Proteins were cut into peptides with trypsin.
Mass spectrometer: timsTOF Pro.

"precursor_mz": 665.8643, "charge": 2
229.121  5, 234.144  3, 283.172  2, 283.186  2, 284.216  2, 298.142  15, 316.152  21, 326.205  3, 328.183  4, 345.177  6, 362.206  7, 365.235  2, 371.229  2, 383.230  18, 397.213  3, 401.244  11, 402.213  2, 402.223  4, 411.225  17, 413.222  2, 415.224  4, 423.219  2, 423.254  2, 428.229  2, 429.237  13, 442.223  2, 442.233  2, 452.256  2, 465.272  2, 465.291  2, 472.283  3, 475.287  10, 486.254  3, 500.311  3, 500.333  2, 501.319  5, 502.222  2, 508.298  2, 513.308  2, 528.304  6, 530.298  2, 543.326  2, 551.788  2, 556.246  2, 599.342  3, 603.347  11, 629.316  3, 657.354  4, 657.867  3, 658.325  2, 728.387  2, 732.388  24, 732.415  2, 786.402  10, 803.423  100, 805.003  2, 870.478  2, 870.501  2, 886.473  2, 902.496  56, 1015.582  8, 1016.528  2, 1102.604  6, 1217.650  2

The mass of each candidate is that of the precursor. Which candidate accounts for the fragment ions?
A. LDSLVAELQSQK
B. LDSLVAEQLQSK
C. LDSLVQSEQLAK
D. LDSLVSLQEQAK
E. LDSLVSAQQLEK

Final answer: B, LDSLVAEQLQSK.

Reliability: 99%
Ion assignments: 234.144 [y2+ +SK]; 362.206 [y3+ +Q]; 475.287 [y4+ +L]; 603.347 [y5+ +Q]; 732.388 [y6+ +E]; 803.423 [y7+ +A]; 402.213 [y7++]; 902.496 [y8+ +V]; 1015.582 [y9+ +L]; 508.298 [y9++]; 1102.604 [y10+ +S]; 1217.650 [y11+ +D]; 229.121 [b2+ +LD]; 316.152 [b3+ +S]; 429.237 [b4+ +L]; 528.304 [b5+ +V]; 599.342 [b6+ +A]; 728.387 [b7+ +E]; 345.177 [y3-NH3+]; 786.402 [y7-NH3+]; 298.142 [b3-H2O+]; 411.225 [b4-H2O+]; 401.244 [a4+]; 500.311 [a5+]; 657.354 [prec-NH3++]; 371.229 [SLVA internal]; 442.233 [AEQL internal]